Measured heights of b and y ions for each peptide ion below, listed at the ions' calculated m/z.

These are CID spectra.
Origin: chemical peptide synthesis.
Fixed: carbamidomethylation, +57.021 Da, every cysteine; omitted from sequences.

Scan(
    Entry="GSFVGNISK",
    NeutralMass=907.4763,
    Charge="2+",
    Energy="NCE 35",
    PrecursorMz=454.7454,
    mz=np.array([145.06,147.11,234.14,292.13,347.23,382.72,391.20,426.23,448.22,461.27,518.29,617.36,675.35,762.38,764.43]),
    intensity=np.array([2,2,10,13,4,49,47,2,6,5,100,44,5,5,14]),
    ion=["b2","y1","y2","b3","y3","y7++","b4","y8++","b5","y4","y5","y6","b7","b8","y7"]
)

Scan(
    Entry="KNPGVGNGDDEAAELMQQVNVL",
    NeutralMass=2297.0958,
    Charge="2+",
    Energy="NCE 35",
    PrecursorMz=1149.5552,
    mz=np.array([444.28,496.29,553.31,572.34,667.35,700.40,724.37,734.34,799.86,831.44,839.40,863.89,927.92,944.52,954.43,977.45,1034.47,1073.57,1083.47,1154.51,1215.64,1225.54,1344.68,1354.59,1459.71,1467.67,1598.71,1631.76,1726.77,1802.82,1854.83,1953.90]),
    intensity=np.array([1,5,3,3,4,13,1,1,1,5,8,4,15,7,15,32,28,6,100,3,2,22,3,27,2,30,29,2,16,8,7,5]),
    ion=["y4","b5","b6","y5","b7","y6","b8","b15++","b16++","y7","b9","b17++","b18++","y8","b10","b19++","b20++","y9","b11","b12","y11","b13","y12","b14","y13","b15","b16","y15","b17","y17","b18","b19"]
)

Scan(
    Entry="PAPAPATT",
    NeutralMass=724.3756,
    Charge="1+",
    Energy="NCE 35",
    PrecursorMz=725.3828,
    mz=np.array([221.11,266.15,337.19,389.20,434.24,505.28,557.29,606.32,628.33]),
    intensity=np.array([1,3,16,46,1,6,100,15,5]),
    ion=["y2","b3","b4","y4","b5","b6","y6","b7","y7"]
)

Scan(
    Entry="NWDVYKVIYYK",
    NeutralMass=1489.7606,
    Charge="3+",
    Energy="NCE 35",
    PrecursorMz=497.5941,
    mz=np.array([293.67,301.13,310.18,343.20,403.70,407.25,416.16,453.23,473.24,488.78,515.22,538.31,586.32,595.83,672.83,678.29,685.39,688.87,806.38,905.45]),
    intensity=np.array([5,18,5,9,2,9,5,5,43,23,2,20,27,100,9,5,16,68,2,2]),
    ion=["y4++","b2","y2","y5++","b6++","y6++","b3","b7++","y3","y7++","b4","y8++","y4","y9++","b10++","b5","y5","y10++","b6","b7"]
)

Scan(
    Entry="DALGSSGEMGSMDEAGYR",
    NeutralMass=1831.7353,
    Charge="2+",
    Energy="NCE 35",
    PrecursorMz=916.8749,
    mz=np.array([300.16,338.18,357.18,395.20,444.21,466.24,531.24,588.26,595.28,651.76,695.27,710.31,717.30,738.79,767.30,823.84,841.35,848.35,859.36,905.37,928.38,985.40,992.40,1116.44,1123.44,1238.47,1245.49,1302.51,1367.51,1389.54,1438.55,1476.57,1495.57,1533.59,1658.63]),
    intensity=np.array([2,4,4,21,5,21,7,3,17,2,4,39,23,6,49,74,34,34,5,9,31,100,10,71,9,10,17,38,12,33,15,11,3,16,6]),
    ion=["b3","y2","b4","y3","b5","y4","b6","b7","y5","y12++","y13++","y6","b8","y14++","y15++","y16++","y7","b9","y17++","b10","y8","y9","b11","y10","b12","b13","y11","y12","b14","y13","b15","y14","b16","y15","b17"]
)

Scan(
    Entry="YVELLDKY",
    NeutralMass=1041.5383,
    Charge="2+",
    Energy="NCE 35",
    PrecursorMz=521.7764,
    mz=np.array([182.08,263.14,310.18,390.71,392.18,425.20,431.24,440.24,505.27,538.29,618.35,651.37,733.38,780.41,861.47,879.48]),
    intensity=np.array([14,37,7,1,16,19,3,2,16,22,14,25,11,100,34,4]),
    ion=["y1","b2","y2","y6++","b3","y3","b7++","y7++","b4","y4","b5","y5","b6","y6","b7","y7"]
)

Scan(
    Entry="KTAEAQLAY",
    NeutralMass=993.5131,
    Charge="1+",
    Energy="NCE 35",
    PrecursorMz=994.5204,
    mz=np.array([430.23,501.27,629.33,742.41,813.45]),
    intensity=np.array([4,9,12,49,100]),
    ion=["b4","b5","b6","b7","b8"]
)

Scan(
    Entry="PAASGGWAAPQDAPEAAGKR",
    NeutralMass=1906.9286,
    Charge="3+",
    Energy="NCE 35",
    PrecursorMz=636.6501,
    mz=np.array([240.13,327.17,360.24,364.71,384.19,400.22,431.27,441.21,457.74,502.31,521.77,570.29,605.81,627.29,631.35,641.33,698.33,728.40,734.37,762.88,769.36,791.39,799.44,834.91,870.43,905.95,914.47,994.47,1042.53,1109.50,1139.58,1180.54,1210.62]),
    intensity=np.array([6,4,3,16,3,16,5,4,5,8,1,100,25,10,3,2,15,45,14,22,47,36,13,44,88,23,11,1,1,7,15,6,2]),
    ion=["b3","b4","y3","y7++","b5","y8++","y4","b6","y9++","y5","y10++","y11++","y12++","b7","y6","y13++","b8","y7","y14++","y15++","b9","y16++","y8","y17++","y18++","y19++","y9","b11","y10","b12","y11","b13","y12"]
)